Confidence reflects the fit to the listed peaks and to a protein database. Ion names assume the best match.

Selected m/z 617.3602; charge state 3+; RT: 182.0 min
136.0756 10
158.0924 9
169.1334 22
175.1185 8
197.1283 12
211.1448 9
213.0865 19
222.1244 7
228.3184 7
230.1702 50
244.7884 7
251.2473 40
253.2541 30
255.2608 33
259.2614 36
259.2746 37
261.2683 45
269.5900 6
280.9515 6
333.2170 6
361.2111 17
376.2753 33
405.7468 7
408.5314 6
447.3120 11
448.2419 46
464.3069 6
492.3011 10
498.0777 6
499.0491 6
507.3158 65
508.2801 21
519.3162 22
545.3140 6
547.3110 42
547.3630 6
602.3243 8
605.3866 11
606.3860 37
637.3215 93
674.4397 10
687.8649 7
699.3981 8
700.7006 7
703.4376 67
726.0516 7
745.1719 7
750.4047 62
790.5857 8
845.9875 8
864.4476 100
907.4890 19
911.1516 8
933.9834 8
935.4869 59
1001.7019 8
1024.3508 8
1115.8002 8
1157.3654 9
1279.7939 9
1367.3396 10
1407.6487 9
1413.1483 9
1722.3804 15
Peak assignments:
y1 +K[TMT6plex] 376.2753
y2 +M 507.3158
y3 +V 606.3860
y4 +P 703.4376
b1 +[TMT6plex]-M 361.2111
b2 +F 508.2801
b3 +E 637.3215
b4 +L 750.4047
b5 +N 864.4476
b6 +A 935.4869
a1 333.2170
a6 907.4890
int. PV-CO 169.1334
int. PV 197.1283
int. LP 211.1448
intact tag 230.1702
Interpretation: [TMT6plex]-MFELNAVLPVMK[TMT6plex]
Match confidence: 0.99
PTMs: a TMT 6/10/11-plex tag on the N-terminus and a TMT 6/10/11-plex tag on K12
Chemical formula: C80[13C]8H146N16[15N]2O20S2
Error: -1.3 ppm
Matched intensity: 51%
Organism: Mytilus galloprovincialis
Observed mass: 1849.059 Da
Stretches of unproven order: V7-L8

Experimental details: Origin (species): Mytilus galloprovincialis. Recorded for this sample: material: oocytes; multiplexed conditions: seawater control, DMSO 1.5 M, ethylene glycol 1.5 M, each cryoprotectant with flash freezing or monitored slow freezing; fraction: 8. The digesting enzyme was trypsin. Spectrometer: LTQ Orbitrap Elite.